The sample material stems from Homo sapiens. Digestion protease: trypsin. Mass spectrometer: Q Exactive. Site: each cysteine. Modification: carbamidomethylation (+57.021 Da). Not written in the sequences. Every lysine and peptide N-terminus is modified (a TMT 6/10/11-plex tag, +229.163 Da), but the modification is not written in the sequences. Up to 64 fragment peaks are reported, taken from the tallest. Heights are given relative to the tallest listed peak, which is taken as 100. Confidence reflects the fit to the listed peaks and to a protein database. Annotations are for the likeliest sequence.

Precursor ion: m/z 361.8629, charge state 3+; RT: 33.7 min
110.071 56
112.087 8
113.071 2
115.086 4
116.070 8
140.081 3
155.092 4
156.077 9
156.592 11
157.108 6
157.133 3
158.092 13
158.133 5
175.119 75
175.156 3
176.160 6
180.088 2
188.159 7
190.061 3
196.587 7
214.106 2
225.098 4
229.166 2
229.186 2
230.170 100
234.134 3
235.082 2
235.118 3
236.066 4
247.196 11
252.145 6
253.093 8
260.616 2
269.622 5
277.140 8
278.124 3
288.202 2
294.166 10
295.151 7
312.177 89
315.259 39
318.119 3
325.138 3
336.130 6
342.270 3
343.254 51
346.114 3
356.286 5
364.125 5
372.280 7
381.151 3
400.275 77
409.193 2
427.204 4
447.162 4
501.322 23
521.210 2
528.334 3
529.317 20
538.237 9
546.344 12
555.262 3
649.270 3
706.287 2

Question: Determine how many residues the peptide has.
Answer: Residue count: 7.

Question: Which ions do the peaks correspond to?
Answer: 175.12 y1 +R; 312.18 y2 +H; 156.59 y2^2; 427.20 y3 +D; 214.11 y3^2; 555.26 y4 +Q; 343.25 b1 +I; 400.28 b2 +G; 529.32 b3 +E; 157.11 y1-18; 158.09 y1-17; 294.17 y2-18; 295.15 y2-17; 409.19 y3-18; 538.24 y4-17; 269.62 y4-17^2; 315.26 a1; 372.28 a2; 501.32 a3; 225.10 internal DH-28; 253.09 internal DH; 381.15 internal QDH; 110.07 imm H; 112.09 imm R-17; 230.17 cleaved tag

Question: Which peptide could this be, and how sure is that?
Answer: IGEQDHR (99%)

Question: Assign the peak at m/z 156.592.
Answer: The ion y2^2 gives the peak at m/z 156.592; it corresponds to the last 2 residues (HR), charge 2+.